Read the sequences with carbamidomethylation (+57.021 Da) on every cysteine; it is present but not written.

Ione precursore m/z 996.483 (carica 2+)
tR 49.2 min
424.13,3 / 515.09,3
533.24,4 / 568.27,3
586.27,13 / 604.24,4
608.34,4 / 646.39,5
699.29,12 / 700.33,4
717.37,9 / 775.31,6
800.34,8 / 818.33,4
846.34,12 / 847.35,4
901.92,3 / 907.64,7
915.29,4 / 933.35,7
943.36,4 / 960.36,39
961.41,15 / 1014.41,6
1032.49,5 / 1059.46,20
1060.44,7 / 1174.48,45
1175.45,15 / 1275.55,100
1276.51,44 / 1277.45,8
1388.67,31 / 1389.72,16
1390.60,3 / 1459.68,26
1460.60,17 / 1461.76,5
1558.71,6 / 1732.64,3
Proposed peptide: TATCVAITDVNAEDEAALK [0.99]
From protein: 60S ribosomal protein L7a (TCDM_01690, V5DPU1)
Species: Trypanosoma cruzi
Precursor neutral mass: 1990.951 Da
Residues the ladder does not order: T1-C4, D14-A17, L18-K19
Fragment matches:
424.13,3 = unassigned / 515.09,3 = b5-H2O+
533.24,4 = b5+ / 568.27,3 = unassigned
586.27,13 = b6-H2O+ / 604.24,4 = b6+
608.34,4 = unassigned / 646.39,5 = y6+
699.29,12 = b7-H2O+ / 700.33,4 = b7-H2O+ isotope
717.37,9 = b7+ / 775.31,6 = y7+
800.34,8 = b8-H2O+ / 818.33,4 = b8+
846.34,12 = y8+ / 847.35,4 = y8+ isotope
901.92,3 = unassigned / 907.64,7 = unassigned
915.29,4 = b9-H2O+ / 933.35,7 = b9+
943.36,4 = y9-NH3+ / 960.36,39 = y9+
961.41,15 = y9+ isotope / 1014.41,6 = b10-H2O+
1032.49,5 = b10+ / 1059.46,20 = y10+
1060.44,7 = y10+ isotope / 1174.48,45 = y11+
1175.45,15 = y11+ isotope / 1275.55,100 = y12+
1276.51,44 = y12+ isotope / 1277.45,8 = unassigned
1388.67,31 = y13+ / 1389.72,16 = y13+ isotope
1390.60,3 = unassigned / 1459.68,26 = y14+
1460.60,17 = y14+ isotope / 1461.76,5 = unassigned
1558.71,6 = y15+ / 1732.64,3 = b17+

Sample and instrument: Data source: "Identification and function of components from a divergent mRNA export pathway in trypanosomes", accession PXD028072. In terms of species, the sample is from Trypanosoma cruzi Dm28c. The sample: strain: Dm28c; genotype: wild type. Digestion protease: trypsin. MS instrument: LTQ Orbitrap XL ETD. MS2 resolution: low (0.5 m/z tolerance).